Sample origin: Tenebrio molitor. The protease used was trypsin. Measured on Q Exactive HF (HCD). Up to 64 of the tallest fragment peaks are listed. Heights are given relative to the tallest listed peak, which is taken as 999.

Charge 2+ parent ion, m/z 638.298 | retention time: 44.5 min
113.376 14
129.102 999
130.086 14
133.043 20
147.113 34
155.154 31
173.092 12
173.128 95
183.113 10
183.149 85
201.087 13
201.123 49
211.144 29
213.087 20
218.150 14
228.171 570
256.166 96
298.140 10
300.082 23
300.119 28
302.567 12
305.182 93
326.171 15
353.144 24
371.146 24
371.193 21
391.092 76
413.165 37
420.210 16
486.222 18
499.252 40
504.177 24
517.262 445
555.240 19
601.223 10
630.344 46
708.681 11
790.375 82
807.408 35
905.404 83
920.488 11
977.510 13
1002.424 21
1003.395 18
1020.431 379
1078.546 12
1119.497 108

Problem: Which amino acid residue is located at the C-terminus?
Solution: K, lysine.

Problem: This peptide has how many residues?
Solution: Length: 11 residues.

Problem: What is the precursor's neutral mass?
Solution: It is 1274.581 Da, since (m/z − 1.00728) × 2 gives that value.

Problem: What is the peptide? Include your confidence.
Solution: [Carbamidomethyl]-VVDDC[Carbamidomethyl]LPDSAK
Confidence: fairly confident, 85%

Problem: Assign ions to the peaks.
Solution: y1 147.113 | y2 218.150 | y3 305.182 | y4 420.210 | y5 517.262 | y6 630.344 | y7 790.375 | y8 905.404 | y9 1020.431 | y10 1119.497 | b2 256.166 | b3 371.193 | b4 486.222 | y1-NH3 130.086 | y2-NH3 201.123 | y5-H2O 499.252 | y9-H2O 1002.424 | y9-NH3 1003.395 | a1 129.102 | a2 228.171 | int LP-CO 183.149 | int LP 211.144 | int PD 213.087 | int PDS 300.119 | int LPD 326.171 | int DDC[Carbamidomethyl] 391.092 | int DDC[Carbamidomethyl]L 504.177 | immonium C(cam) 133.043

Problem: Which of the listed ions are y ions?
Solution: y1, y2, y3, y4, y5, y6, y7, y8, y9 and y10.

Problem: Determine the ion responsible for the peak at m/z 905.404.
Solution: The peak at m/z 905.404 is the ion y8, which here means the last 8 residues (DCLPDSAK), charge 1+.

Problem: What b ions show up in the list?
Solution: b2, b3 and b4.

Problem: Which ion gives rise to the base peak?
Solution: The peak at m/z 129.102 is the ion a1, which here means the first residue (V), charge 1+, minus CO.